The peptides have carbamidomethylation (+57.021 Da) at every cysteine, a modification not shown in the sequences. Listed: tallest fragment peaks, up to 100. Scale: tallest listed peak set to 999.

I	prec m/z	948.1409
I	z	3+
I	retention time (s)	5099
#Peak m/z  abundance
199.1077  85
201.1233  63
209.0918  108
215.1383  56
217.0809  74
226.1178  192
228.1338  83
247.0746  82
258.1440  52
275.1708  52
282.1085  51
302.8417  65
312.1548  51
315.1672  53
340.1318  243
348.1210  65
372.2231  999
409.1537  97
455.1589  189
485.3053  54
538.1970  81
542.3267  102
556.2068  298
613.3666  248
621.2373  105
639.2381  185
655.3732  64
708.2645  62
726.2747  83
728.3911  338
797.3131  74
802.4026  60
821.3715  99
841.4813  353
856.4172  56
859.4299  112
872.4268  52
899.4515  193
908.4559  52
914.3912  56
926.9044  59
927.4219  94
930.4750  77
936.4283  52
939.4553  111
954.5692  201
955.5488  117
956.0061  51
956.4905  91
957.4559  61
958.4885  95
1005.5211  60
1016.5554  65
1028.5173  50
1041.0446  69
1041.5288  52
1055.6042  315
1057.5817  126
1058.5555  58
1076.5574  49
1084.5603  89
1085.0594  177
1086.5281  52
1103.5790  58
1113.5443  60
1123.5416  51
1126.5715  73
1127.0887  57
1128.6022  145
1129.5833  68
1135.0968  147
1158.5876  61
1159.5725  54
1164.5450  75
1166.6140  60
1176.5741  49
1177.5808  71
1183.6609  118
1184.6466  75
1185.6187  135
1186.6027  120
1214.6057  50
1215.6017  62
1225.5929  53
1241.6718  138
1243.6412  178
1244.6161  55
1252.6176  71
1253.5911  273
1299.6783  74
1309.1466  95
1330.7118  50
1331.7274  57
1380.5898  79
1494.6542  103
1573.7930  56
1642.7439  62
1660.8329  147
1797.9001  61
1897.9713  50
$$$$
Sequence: EPMDTTSAVIHSENFQTLLDAGLPQK (strong)
Elemental formula: C123H196N32O43S
Calculated monoisotopic mass: 2841.3855 Da
Mass error: +5.4 ppm
Bonds covered: 20 of 25
From protein: Heterogeneous nuclear ribonucleoprotein Q (Syncrip, Q7TMK9)
Observed mass: 2841.401 Da
Peptide ends: one end was not made by the enzyme
Peaks accounted for:
y2: 275.1708
y3: 372.2231
y4: 485.3053
y5: 542.3267
y6: 613.3666
y7: 728.3911
y8: 841.4813
y9: 954.5692
y10: 1055.6042
y11: 1183.6609
y12: 1330.7118
y14: 1573.7930
y15: 1660.8329
y16: 1797.9001
y16++: 899.4515
y17++: 956.0061
y18++: 1005.5211
y19++: 1041.0446
y20++: 1084.5603
y21++: 1135.0968
y22++: 1185.6187
y2-NH3: 258.1440
y11-NH3: 1166.6140
y21-NH3++: 1126.5715
b2-H2O: 209.0918
b3-H2O: 340.1318
b4-H2O: 455.1589
b5-H2O: 556.2068
b9-H2O: 914.3912
b11-H2O: 1164.5450
b13-H2O: 1380.5898
b14-H2O: 1494.6542
b15-H2O++: 821.3715
a2: 199.1077
int. TL: 215.1383
int. DT: 217.0809
int. PQ: 226.1178
int. MD: 247.0746
int. MDT: 348.1210
y20++ isotope: 1085.0594

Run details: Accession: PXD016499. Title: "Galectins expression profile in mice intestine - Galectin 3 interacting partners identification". The sample was sourced from Mus musculus. Cleavage enzyme: trypsin. The method of fragmentation was HCD.